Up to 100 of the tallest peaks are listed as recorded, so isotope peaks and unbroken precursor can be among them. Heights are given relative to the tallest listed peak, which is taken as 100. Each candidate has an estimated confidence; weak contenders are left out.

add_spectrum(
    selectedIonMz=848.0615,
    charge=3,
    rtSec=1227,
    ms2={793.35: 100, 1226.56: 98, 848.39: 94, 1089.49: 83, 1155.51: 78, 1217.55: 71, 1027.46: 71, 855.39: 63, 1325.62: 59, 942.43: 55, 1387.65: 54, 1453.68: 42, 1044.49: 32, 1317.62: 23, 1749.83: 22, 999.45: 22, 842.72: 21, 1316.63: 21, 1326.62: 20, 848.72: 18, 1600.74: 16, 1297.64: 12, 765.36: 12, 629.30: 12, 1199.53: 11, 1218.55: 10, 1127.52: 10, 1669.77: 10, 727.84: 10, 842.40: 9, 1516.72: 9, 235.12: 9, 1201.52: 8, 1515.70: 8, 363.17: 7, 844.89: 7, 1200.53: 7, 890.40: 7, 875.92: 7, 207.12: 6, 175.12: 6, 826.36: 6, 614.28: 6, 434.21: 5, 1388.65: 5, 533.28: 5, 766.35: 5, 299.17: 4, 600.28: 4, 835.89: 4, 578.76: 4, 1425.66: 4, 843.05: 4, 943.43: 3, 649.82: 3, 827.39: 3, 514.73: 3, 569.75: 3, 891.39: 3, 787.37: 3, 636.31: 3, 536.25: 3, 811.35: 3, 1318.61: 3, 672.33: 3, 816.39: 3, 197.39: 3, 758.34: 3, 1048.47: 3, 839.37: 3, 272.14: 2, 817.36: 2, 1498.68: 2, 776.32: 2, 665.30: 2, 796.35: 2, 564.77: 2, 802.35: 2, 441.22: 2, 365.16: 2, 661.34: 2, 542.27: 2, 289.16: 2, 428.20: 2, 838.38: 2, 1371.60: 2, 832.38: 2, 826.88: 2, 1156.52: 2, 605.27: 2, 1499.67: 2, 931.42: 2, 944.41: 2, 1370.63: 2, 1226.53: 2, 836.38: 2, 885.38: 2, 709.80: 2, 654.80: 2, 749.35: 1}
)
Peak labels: 175.12: y1, 207.12: int PH-CO, 235.12: int PH, 272.14: b2, 299.17: int QAV, 363.17: int PHQ, 428.20: y7++, 434.21: int PHQA, 441.22: y3, 533.28: int PHQAV, 536.25: b4, 542.27: y4, 569.75: b9-NH3++, 600.28: y10-H2O++, 605.27: b10-NH3++, 629.30: y5, 654.80: b11-NH3++, 661.34: int PHQAVQ, 749.35: y13-H2O++, 758.34: y6, 765.36: a6, 776.32: b6-NH3, 793.35: b6, 835.89: b14-NH3++, 838.38: y7-NH3, 855.39: y7, 890.40: b7, 931.42: y16-NH3++, 942.43: y8, 943.43: y8 isotope, 1027.46: b8, 1089.49: y9, 1127.52: y19-NH3++, 1155.51: b9, 1199.53: y10-H2O, 1200.53: y10-H2O isotope, 1217.55: y10, 1218.55: y10 isotope, 1226.56: b10, 1316.63: y11, 1317.62: y11 isotope, 1325.62: b11, 1326.62: b11 isotope, 1370.63: y12-NH3, 1387.65: y12, 1388.65: y12 isotope, 1453.68: b12, 1498.68: y13-NH3, 1515.70: y13, 1600.74: b13, 1669.77: b14-H2O, 1749.83: y15
Top candidate: RDTYQEPHQAVQFSPESTHER
Conf.: 0.99
Formula: C108H160N34O38
Calculated monoisotopic mass: 2541.1633 Da
Error: -0.2 ppm
Intensity explained: 75%
Cleavages seen: 16 of 20
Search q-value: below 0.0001
Observed mass: 2541.163 Da
Order not shown by the fragments: R1-D2, T3-Y4, Q5-E6, H19-E20

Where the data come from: organism=Sordaria macrospora. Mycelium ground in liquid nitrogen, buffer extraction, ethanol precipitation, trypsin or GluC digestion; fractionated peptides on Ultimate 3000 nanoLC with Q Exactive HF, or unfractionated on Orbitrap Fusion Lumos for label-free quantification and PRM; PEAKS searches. The sample: strain: R19027 (wild type); genotype: wild type; genome: PRJNA391581; material: mycelium; time: 7 days; medium: BMM liquid medium; method: trypsin digestion, pH 8. Proteins were subjected to digestion with trypsin.